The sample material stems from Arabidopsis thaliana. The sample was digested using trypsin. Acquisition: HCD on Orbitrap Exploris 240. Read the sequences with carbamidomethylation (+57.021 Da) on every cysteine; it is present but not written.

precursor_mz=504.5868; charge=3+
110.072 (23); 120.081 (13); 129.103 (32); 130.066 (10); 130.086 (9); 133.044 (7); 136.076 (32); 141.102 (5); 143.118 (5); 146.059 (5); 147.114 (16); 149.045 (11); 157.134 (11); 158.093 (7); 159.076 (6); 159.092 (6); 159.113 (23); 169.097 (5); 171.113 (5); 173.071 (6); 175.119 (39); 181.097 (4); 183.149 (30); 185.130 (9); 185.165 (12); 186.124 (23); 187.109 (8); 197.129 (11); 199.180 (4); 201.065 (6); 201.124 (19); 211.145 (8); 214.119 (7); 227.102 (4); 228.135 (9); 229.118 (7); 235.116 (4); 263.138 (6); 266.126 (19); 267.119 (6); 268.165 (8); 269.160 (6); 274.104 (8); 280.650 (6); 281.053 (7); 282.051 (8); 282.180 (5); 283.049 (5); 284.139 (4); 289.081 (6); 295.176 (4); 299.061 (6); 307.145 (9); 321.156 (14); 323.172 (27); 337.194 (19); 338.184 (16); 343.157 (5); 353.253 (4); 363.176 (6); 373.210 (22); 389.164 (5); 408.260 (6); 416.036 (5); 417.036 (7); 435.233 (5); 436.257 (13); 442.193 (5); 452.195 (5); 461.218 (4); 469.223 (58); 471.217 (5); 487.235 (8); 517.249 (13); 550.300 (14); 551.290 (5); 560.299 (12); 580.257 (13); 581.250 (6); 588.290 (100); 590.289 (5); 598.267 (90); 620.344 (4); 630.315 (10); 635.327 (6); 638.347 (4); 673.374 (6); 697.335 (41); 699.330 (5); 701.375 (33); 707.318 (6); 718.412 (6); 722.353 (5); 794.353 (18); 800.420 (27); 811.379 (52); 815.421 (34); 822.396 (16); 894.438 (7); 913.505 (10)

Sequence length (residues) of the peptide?
Residue count: 14.

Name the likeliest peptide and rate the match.
- AGHPPGAINVEMYR (99%)

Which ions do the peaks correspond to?
110.072 immonium H, 136.076 immonium Y, 157.134 internal-AI-CO, 158.093 y1-NH3, 175.119 y1, 185.130 internal-AI, 186.124 internal-NV-CO, 201.124 internal-VE-CO, 214.119 internal-NV, 228.135 internal-IN, 229.118 internal-VE, 235.116 y3 2+, 266.126 b3, 321.156 y2-NH3, 323.172 internal-PPGA, 338.184 y2, 363.176 b4, 436.257 internal-PPGAI, 452.195 y3-NH3, 469.223 y3, 517.249 b6, 550.300 internal-PPGAIN, 560.299 a7, 580.257 y4-H2O, 588.290 b7, 598.267 y4, 697.335 y5, 701.375 b8, 794.353 y6-NH3, 811.379 y6, 815.421 b9

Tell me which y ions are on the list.
y1, y2, y3, y4, y5 and y6.